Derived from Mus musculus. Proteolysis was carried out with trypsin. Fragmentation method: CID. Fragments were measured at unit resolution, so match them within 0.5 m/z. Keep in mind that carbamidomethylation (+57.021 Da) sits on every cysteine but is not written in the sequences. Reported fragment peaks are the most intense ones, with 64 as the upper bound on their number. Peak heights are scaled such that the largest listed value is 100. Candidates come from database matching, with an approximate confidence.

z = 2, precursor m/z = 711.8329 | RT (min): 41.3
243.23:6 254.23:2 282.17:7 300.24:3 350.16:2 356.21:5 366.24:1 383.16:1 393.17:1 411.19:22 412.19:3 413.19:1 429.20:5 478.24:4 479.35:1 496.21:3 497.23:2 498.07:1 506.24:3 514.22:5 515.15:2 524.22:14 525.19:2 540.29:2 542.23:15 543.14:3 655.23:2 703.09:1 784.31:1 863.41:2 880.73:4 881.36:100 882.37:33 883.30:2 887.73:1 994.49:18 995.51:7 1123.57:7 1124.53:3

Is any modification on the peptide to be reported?
Yes, it has a heavy SILAC label on K12.

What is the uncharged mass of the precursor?
Taking the proton mass 1.00728 off the m/z and then multiplying by 2 gives 1421.651 Da.

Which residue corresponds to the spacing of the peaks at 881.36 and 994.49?
Peak-to-peak difference 113.13; matches leucine or isoleucine (L/I), residue mass 113.08.

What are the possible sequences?
EGLELPEDEEEK[Label:13C(6)]
Probability correct: 99%

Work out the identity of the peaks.
* 540.29 = y4
* 881.36 = y7 +PED
* 994.49 = y8 +L
* 300.24 = b3 +EGL
* 429.20 = b4 +E
* 542.23 = b5 +L
* 863.41 = y7-H2O
* 524.22 = b5-H2O
* 514.22 = a5
* 411.19 = y3 or b4-H2O
* 525.19 = b5-H2O+i
* 543.14 = b5+i
* 882.37 = y7+i
* 995.51 = y8+i